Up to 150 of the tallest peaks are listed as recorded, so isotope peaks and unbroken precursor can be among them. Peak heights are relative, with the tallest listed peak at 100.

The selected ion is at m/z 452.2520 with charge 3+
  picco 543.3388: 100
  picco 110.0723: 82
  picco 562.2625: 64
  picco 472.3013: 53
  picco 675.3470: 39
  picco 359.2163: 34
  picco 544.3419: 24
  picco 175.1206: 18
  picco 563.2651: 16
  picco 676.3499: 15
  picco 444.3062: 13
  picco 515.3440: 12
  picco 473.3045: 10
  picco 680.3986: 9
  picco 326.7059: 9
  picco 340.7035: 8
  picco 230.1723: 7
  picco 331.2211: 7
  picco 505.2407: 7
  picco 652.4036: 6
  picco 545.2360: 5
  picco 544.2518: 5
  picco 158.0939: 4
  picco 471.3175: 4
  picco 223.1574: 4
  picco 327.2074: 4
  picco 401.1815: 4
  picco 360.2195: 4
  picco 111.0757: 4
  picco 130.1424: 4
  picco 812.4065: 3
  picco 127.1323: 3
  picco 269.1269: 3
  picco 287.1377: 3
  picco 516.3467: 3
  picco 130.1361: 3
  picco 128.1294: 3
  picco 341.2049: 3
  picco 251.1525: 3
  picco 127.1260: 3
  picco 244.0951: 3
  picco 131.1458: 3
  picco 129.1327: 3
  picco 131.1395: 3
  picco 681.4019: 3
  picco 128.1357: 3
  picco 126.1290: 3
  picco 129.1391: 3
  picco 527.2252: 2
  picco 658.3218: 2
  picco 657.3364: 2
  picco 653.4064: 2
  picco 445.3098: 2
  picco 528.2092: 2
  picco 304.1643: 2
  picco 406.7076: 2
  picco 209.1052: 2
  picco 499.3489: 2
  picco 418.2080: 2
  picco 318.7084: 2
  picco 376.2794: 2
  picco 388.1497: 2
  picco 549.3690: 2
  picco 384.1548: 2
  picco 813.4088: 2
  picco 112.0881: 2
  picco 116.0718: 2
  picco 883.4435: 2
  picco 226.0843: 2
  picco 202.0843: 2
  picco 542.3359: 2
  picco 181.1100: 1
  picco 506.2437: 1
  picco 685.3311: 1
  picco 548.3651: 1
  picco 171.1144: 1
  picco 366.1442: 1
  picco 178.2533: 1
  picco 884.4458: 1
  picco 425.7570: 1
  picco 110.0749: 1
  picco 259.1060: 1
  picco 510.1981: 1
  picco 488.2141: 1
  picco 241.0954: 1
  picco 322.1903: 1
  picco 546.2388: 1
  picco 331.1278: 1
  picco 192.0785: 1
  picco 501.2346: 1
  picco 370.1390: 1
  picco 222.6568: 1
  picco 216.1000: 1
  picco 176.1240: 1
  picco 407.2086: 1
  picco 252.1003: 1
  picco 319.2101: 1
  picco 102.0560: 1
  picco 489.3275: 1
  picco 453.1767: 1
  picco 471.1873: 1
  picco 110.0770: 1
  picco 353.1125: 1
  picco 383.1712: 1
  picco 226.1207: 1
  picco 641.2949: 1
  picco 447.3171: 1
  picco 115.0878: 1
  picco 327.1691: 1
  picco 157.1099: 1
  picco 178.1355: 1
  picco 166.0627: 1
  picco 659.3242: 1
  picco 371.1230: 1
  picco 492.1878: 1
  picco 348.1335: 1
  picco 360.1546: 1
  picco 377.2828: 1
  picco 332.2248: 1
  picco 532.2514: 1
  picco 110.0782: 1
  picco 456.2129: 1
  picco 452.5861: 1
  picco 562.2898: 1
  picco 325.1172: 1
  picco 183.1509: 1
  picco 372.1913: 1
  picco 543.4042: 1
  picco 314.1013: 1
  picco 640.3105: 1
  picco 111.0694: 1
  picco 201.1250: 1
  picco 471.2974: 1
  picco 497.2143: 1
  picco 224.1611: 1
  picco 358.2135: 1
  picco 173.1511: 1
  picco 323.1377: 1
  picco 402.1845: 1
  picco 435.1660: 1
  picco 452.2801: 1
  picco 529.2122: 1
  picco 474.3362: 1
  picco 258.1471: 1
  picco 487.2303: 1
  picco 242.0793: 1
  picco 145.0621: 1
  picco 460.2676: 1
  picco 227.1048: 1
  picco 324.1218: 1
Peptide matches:
1. (+229.16)-EIAHLGSNER | near certain, 99%
Molecular formula: C54[13C]4H96N17[15N]O19
Calculated monoisotopic mass: 1353.7204 Da
Mass error: +10.2 ppm
Intensity explained: 88%
Backbone bonds with an ion: 9 of 9
Protein match: PAS modulated sigma54 specific transcriptional regulator, Fis family (Dhaf_1727, B8FPV9)
Neutral mass: 1353.734 Da
Order not shown by the fragments: none
Peaks accounted for:
543.3388  b3
110.0723  H immonium
562.2625  y5
472.3013  b2
675.3470  y6
359.2163  b1
544.3419  b3 M+1
175.1206  y1
563.2651  y5 M+1
676.3499  y6 M+1
444.3062  a2
515.3440  a3
473.3045  b2 M+1
680.3986  b4
340.7035  b4++
230.1723  cleaved tag
331.2211  a1
505.2407  y4
652.4036  a4
545.2360  y5-NH3
544.2518  y5-H2O
158.0939  y1-NH3
223.1574  int(HL-CO)
401.1815  y3-NH3
360.2195  b1 M+1
130.1424  reporter
812.4065  y7
127.1323  reporter
287.1377  y2-NH3
516.3467  a3 M+1
130.1361  reporter
128.1294  reporter
341.2049  b4++ M+1
251.1525  int(HL)
127.1260  reporter
244.0951  int(NE)
131.1458  reporter
129.1327  reporter
131.1395  reporter
681.4019  b4 M+1
128.1357  reporter
126.1290  reporter
129.1391  reporter
658.3218  y6-NH3
657.3364  y6-H2O
653.4064  a4 M+1
445.3098  a2 M+1
304.1643  y2
406.7076  y7++
209.1052  int(AH)
418.2080  y3
388.1497  int(GSNE)
813.4088  y7 M+1
112.0881  R-NH3 immonium
883.4435  y8
226.0843  int(NE-H2O)
202.0843  int(SN)
181.1100  int(AH-CO)
506.2437  y4 M+1
171.1144  int(LG)
884.4458  y8 M+1
425.7570  b6++
259.1060  int(GSN)
488.2141  y4-NH3
241.0954  int(GSN-H2O)
322.1903  int(IAH)
546.2388  y5-NH3 M+1
331.1278  int(SNE)
216.1000  int(NE-CO)
176.1240  y1 M+1
407.2086  y7++ M+1
102.0560  E immonium
157.1099  y1-H2O
659.3242  y6-NH3 M+1
332.2248  a1 M+1
372.1913  int(LGSN)
224.1611  int(HL-CO) M+1
402.1845  y3-NH3 M+1
258.1471  int(LGS)
487.2303  y4-H2O
145.0621  int(GS)
460.2676  b7-H2O++

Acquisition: The biological material was derived from Desulfitobacterium hafniense DCB-2. The sample: strain: DCB-2; material: cells; extract: OFF-Gel peptide fraction; fraction: 05. Protease for the digest: trypsin. Instrument: Orbitrap Fusion Lumos, HCD.